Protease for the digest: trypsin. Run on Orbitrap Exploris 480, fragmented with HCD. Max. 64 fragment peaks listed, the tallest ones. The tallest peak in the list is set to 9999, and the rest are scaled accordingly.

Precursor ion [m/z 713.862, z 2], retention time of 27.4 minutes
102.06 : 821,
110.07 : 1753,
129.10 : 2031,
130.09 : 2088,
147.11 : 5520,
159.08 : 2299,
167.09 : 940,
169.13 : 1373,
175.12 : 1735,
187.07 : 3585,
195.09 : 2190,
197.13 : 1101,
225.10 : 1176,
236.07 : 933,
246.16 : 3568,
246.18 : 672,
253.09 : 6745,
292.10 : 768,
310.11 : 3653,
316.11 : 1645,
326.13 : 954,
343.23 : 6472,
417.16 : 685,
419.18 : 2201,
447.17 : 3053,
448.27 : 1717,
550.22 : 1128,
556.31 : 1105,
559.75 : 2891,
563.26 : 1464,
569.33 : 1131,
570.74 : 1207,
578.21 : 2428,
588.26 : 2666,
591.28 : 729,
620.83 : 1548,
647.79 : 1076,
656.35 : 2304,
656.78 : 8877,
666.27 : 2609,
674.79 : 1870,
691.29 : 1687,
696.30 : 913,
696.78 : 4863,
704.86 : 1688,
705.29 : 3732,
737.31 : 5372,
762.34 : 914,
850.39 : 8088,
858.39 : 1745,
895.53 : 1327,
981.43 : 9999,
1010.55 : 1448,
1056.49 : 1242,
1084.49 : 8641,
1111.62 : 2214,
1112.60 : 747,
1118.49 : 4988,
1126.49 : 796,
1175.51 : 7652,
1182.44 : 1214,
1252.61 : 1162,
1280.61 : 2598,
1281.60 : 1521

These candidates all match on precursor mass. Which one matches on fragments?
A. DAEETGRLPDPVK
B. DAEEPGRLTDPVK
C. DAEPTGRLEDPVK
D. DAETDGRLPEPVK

Option D. Matches among the b and y ions: 12 for A, 12 for B, 12 for C and 18 for D.

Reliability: very strong
Peak labels: 147.11 [y1], 246.18 [y2], 343.23 [y3], 569.33 [y5], 895.53 [y8], 448.27 [y8²⁺], 1010.55 [y9], 1111.62 [y10], 556.31 [y10²⁺], 620.83 [y11²⁺], 656.35 [y12²⁺], 187.07 [b2], 316.11 [b3], 417.16 [b4], 858.39 [b8], 1084.49 [b10], 591.28 [b11²⁺], 1280.61 [b12], 129.10 [y1-H2O], 130.09 [y1-NH3], 159.08 [a2], 1056.49 [a10], 704.86 [parent-H2O²⁺], 102.06 [immonium E]